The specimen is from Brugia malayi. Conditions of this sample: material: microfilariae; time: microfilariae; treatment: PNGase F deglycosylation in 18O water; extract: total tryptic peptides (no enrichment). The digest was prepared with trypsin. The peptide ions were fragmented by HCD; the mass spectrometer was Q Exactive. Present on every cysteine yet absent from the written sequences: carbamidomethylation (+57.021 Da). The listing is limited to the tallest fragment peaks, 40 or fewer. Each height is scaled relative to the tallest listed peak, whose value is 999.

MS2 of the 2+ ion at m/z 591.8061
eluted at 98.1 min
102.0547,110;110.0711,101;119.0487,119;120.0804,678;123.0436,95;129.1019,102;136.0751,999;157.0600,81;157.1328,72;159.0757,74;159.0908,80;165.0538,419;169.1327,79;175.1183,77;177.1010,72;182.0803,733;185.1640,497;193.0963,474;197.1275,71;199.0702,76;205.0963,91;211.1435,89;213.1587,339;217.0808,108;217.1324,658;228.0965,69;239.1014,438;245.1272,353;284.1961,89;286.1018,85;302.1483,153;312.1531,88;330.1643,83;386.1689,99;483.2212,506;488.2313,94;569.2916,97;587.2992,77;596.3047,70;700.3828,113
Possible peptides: {"VLASSELPFGY": "high, 99%"}
Elemental formula: C56H83N11O17; Theoretical neutral mass: 1181.5968 Da; Mass error: +0.7 ppm; Bonds covered: 7 of 10; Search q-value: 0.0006
What each peak is:
102.0547,110 [Imm-E];110.0711,101 [?];119.0487,119 [?];120.0804,678 [Imm-F];123.0436,95 [?];129.1019,102 [?];136.0751,999 [Imm-Y];157.0600,81 [?];157.1328,72 [?];159.0757,74 [internal AS];159.0908,80 [?];165.0538,419 [?];169.1327,79 [?];175.1183,77 [?];177.1010,72 [internal FG-CO];182.0803,733 [y1];185.1640,497 [a2];193.0963,474 [?];197.1275,71 [?];199.0702,76 [internal SE-H2O];205.0963,91 [internal FG];211.1435,89 [internal LP];213.1587,339 [b2];217.0808,108 [internal SE];217.1324,658 [internal PF-CO];228.0965,69 [?];239.1014,438 [y2];245.1272,353 [internal PF];284.1961,89 [b3];286.1018,85 [?];302.1483,153 [internal PFG];312.1531,88 [internal SEL-H2O];330.1643,83 [internal SEL];386.1689,99 [y3];483.2212,506 [y4];488.2313,94 [?];569.2916,97 [b6-H2O];587.2992,77 [b6];596.3047,70 [y5];700.3828,113 [b7]